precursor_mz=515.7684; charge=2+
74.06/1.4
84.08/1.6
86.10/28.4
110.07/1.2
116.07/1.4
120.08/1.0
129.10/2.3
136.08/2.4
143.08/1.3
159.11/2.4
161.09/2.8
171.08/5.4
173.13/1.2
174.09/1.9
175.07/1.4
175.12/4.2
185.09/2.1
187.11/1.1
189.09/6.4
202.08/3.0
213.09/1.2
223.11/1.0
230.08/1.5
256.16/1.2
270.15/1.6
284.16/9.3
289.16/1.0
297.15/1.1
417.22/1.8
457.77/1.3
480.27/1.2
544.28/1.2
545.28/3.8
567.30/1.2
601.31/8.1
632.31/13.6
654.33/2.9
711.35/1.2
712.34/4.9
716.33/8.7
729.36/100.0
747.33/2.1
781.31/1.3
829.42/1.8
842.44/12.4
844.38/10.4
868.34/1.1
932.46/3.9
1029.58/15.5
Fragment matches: 175.12 [y1] | 289.16 [y2] | 417.22 [y3] | 545.28 [y4] | 632.31 [y5] | 729.36 [y6] | 842.44 [y7] | 189.09 [b2] | 711.35 [y6-H2O] | 712.34 [y6-NH3] | 171.08 [b2-H2O] | 284.16 [b3-H2O] | 161.09 [a2] | 185.09 [int PS] | 74.06 [imm. T] | 86.10 [imm. L/I]
ID: STLPSQQNR (99%)
Molecular formula: C41H71N15O16; Theoretical neutral mass: 1029.5203 Da; Precursor error: +1.9 ppm; Matched intensity: 69%; Backbone bonds with an ion: 7 of 8; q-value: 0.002; Species: Homo sapiens

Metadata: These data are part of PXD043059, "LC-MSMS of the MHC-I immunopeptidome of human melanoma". The sample was obtained from Homo sapiens. Conditions of this sample: extract: MHC class I immunoprecipitated peptides. Data were acquired on peptides that had not been treated with a protease. Measured on orbitrap.